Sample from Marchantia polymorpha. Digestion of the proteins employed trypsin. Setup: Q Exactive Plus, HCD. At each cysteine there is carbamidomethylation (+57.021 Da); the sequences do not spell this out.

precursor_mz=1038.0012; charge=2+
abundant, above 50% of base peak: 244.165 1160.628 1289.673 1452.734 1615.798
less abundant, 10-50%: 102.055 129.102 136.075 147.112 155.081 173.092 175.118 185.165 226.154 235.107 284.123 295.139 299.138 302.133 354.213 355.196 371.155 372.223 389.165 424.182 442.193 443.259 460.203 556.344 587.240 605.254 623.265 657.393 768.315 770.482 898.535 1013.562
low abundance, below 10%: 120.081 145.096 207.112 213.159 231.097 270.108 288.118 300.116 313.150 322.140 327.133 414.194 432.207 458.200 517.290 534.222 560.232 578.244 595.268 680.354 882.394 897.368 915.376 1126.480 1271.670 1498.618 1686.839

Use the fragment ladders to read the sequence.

The 2+ precursor ion, m/z 1038.0012, has neutral mass 2073.988 Da.

For the y series, read from the C-terminus and start from water plus a proton (19.018):
y1 147.112: +128.094 = K
y2 244.165: +97.053 = P
y3 372.223: +128.058 = Q
y4 443.259: +71.036 = A
y5 556.344: +113.085 = L/I
y6 657.393: +101.049 = T
y7 770.482: +113.089 = L/I
y8 898.535: +128.053 = Q
y9 1013.562: +115.027 = D
y10 1160.628: +147.066 = F
y11 1289.673: +129.045 = E
y12 1452.734: +163.061 = Y
y13 1615.798: +163.064 = Y
y14 1686.839: +71.041 = A
What is left from the last y ion to MH+: 388.16 = a gap that this step does not resolve

Series: b; read from: N-terminus; start: a proton (1.007):
b2 173.092: +172.085 = perhaps A + T (order unknown)
b3 302.133: +129.041 = E
b4 389.165: +87.032 = S
b5 460.203: +71.038 = A
b6 623.265: +163.062 = Y
b8 915.376: +292.111 = perhaps E + Y (order unknown)

The steps fix <gap 172.085>ESAYYEFDQLTLAQPK, where a mass stands for residues that they leave open. Each L may be isoleucine.

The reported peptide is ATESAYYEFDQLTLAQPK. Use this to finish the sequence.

172.085: AT, 172.085 by calculation
Total: 2073.990 Da calculated, 2073.988 Da from the precursor.

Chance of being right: 99%
Peak labels:
imm. E 102.055
imm. F 120.081
y1-H2O 129.102
imm. Y 136.075
a2 145.096
y1 147.112
b2-H2O 155.081
b2 173.092
int(AY-CO) 207.112
y2-H2O 226.154
int(TE) 231.097
int(AY) 235.107
y2 244.165
int(ESA-H2O) 270.108
b3-H2O 284.123
int(ESA) 288.118
int(YY-CO) 299.138
b3 302.133
int(SAY) 322.140
int(YY) 327.133
y3-H2O 354.213
y3-NH3 355.196
b4-H2O 371.155
y3 372.223
b4 389.165
a5 432.207
b5-H2O 442.193
y4 443.259
b5 460.203
y5 556.344
a6 595.268
b6-H2O 605.254
b6 623.265
y6 657.393
b7-H2O 768.315
y7 770.482
b8-H2O 897.368
y8 898.535
b8 915.376
y9 1013.562
y10 1160.628
y11-H2O 1271.670
y11 1289.673
y12 1452.734
y13 1615.798
y14 1686.839